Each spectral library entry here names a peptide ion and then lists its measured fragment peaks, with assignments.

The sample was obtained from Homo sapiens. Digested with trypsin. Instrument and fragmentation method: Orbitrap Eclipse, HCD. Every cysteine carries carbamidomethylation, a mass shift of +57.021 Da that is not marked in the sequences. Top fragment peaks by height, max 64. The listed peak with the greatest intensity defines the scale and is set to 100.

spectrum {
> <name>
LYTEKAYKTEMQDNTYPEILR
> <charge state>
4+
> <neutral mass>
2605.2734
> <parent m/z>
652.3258
119.05 = 2
120.08 = 5
129.10 = 5
136.07 = 45 = Y immonium
175.12 = 5 = y1
181.55 = 6
207.11 = 2 = internal AY-CO
227.10 = 3 = internal PE
231.10 = 2 = internal TE
235.11 = 2 = internal AY
249.16 = 10 = a2
277.15 = 5 = b2
314.19 = 24 = y5²⁺
340.19 = 2 = internal PEI
351.70 = 8
395.73 = 2 = y6²⁺
401.29 = 7 = y3
530.33 = 9 = y4
591.62 = 2
600.28 = 4
606.28 = 3 = b15³⁺
606.95 = 2
610.36 = 2 = y5-NH3
615.33 = 2
627.38 = 100 = y5
634.30 = 3
643.79 = 2
648.81 = 2
669.81 = 5
701.40 = 2
702.39 = 10
706.37 = 3 = b6
726.35 = 4
732.36 = 4
761.85 = 3
770.85 = 2
779.04 = 4
782.90 = 4
785.05 = 11
790.45 = 7 = y6
791.44 = 3
801.38 = 5 = b13²⁺
801.88 = 7 = b13²⁺ isotope
802.37 = 4
817.41 = 5
835.89 = 2
836.38 = 4
850.40 = 2
858.40 = 6 = b14²⁺
864.46 = 3
868.43 = 3
869.44 = 5 = b7
886.93 = 2
887.41 = 2
891.42 = 4
894.92 = 2
899.92 = 7 = b15-H2O²⁺
900.42 = 11 = b15-NH3²⁺
908.93 = 4 = b15²⁺
925.47 = 2
998.00 = 2
1027.52 = 3
1069.52 = 5
1156.55 = 3 = y19-H2O²⁺
}
Probability: 0.99